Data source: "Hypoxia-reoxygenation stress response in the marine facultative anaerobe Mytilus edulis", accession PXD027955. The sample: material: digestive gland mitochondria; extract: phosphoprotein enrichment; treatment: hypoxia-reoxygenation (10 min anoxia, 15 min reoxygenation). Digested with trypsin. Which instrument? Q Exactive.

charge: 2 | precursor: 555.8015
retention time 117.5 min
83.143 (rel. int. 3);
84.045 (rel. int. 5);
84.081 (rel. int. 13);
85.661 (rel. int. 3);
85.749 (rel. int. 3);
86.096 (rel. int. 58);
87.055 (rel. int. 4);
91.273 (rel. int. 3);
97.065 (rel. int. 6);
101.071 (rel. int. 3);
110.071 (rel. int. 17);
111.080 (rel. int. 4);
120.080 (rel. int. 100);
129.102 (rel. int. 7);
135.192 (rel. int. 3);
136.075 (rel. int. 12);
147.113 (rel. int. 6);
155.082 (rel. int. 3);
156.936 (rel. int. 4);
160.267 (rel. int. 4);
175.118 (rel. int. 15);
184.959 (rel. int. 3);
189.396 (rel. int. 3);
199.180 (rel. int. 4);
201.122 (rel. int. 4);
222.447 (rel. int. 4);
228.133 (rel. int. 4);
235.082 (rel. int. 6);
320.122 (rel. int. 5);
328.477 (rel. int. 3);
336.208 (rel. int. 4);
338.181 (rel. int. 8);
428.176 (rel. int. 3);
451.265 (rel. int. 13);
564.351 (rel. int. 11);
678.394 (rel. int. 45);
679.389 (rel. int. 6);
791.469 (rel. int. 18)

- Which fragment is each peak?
  175.118	y1
338.181	y2
451.265	y3
564.351	y4
678.394	y5
791.469	y6
320.122	b3
228.133	LN internal
86.096	imm L/I
87.055	imm N
120.080	imm F
136.075	imm Y

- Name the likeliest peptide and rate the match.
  {"GDFLNLIYR": "99%"}

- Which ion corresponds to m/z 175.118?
  The signal at m/z 175.118 is annotated y1: the last residue (R), charge 1+.

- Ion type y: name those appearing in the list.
  y1, y2, y3, y4, y5 and y6.